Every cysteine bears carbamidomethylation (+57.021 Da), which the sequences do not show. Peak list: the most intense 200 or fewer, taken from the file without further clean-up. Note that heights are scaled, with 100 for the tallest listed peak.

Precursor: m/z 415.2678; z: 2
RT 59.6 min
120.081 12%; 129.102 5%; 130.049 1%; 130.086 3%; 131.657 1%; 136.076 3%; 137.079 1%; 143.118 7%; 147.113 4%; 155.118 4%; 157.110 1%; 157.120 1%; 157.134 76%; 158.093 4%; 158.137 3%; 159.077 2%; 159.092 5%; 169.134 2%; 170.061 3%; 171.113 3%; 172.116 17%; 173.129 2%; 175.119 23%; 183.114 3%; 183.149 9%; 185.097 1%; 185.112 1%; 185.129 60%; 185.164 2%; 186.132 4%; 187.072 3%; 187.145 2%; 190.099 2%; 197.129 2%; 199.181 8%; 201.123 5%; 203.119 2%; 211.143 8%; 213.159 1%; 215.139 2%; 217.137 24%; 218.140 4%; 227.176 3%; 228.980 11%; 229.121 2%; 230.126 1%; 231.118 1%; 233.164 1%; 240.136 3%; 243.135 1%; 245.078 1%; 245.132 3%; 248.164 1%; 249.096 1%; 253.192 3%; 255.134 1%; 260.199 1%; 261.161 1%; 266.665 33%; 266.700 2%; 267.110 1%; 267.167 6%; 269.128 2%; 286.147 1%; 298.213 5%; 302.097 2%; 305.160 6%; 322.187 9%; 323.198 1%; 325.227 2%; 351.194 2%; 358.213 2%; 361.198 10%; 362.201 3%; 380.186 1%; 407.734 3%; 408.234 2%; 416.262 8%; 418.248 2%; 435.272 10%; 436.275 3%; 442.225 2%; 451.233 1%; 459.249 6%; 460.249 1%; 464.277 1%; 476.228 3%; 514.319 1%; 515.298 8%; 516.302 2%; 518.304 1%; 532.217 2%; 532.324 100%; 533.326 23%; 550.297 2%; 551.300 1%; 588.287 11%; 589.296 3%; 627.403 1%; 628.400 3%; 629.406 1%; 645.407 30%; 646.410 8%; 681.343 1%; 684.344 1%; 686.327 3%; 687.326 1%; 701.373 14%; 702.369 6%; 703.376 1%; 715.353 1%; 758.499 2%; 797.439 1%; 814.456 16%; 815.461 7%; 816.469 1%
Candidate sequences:
1. ALLPLFR, probability 99%
PTMs: none; Chemical formula: C41H68N10O8; Calculated mass: 828.5222 Da; Error: -1.3 ppm; Intensity explained: 62%; Cleavages seen: 6 of 6; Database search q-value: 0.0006; Precursor neutral mass: 828.521 Da
Peak annotations:
imm. F 120.08
y1-H2O 157.11
a2 157.13
y1-NH3 158.09
a2+i 158.14
y1 175.12
internal-LP-CO 183.15
b2 185.13
b2+i 186.13
internal-LL-CO 199.18
internal-LP 211.14
internal-LL 227.18
internal-LF-CO 233.16
internal-LF 261.16
y4(2+) 266.67
y4(2+)+i 267.17
b3 298.21
y2-NH3 305.16
y2 322.19
internal-PLF 358.21
y3-NH3 418.25
y3 435.27
y3+i 436.28
y4-NH3 515.30
y4-NH3+i 516.30
y4 532.32
y4+i 533.33
y5 645.41
y5+i 646.41
y6 758.50
Likely also present: MIAILLEHFR [z=3] - b2 245.13, y3 459.25, y4 588.29, y5 701.37, y6 814.46

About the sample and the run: Sample details: organism: Metallosphaera javensis; material: whole cells; treatment: none (host monoculture). The enzyme used for digestion was trypsin. Instrument: Orbitrap Exploris 480, HCD.